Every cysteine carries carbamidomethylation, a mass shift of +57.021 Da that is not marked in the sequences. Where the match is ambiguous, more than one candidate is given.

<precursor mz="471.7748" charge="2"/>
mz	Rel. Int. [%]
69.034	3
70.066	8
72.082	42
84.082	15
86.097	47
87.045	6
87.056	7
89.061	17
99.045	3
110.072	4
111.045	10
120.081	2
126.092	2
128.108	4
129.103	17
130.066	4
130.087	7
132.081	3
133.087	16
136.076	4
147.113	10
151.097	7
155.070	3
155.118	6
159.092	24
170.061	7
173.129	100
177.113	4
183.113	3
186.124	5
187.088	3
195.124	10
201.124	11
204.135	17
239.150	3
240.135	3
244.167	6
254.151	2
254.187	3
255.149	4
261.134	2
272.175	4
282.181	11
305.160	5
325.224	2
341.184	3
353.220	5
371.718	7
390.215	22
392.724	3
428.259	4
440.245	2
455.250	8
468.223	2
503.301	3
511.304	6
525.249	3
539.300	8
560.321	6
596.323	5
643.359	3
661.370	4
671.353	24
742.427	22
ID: not identified
Observed mass: 941.535 Da

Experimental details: Species of origin: Ursus arctos arctos. The protein sample was treated with trypsin for digestion. Peptides were fragmented with HCD and the spectra were recorded on Q Exactive HF.